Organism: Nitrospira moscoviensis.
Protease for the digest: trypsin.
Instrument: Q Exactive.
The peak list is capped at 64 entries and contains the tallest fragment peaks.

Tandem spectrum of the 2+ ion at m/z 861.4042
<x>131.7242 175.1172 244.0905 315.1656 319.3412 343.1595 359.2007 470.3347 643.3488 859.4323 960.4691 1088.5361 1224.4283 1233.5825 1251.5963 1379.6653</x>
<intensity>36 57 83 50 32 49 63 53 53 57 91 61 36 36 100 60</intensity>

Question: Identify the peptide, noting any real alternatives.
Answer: GDAVQYQTSEGQVSPR (confidence 99%)

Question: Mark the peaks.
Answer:
- y1, 175.1172
- y3, 359.2007
- y6, 643.3488
- y8, 859.4323
- y9, 960.4691
- y10, 1088.5361
- y11, 1251.5963
- y12, 1379.6653
- b3, 244.0905
- b4, 343.1595
- y11-18, 1233.5825
- a4, 315.1656

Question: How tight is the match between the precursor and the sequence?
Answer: From the calculated m/z, 861.4081, an error of -4.5 ppm follows.

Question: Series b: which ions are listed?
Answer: b3 and b4.

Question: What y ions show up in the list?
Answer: y1, y3, y6, y8, y9, y10, y11 and y12.

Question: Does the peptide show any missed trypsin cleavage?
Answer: None present.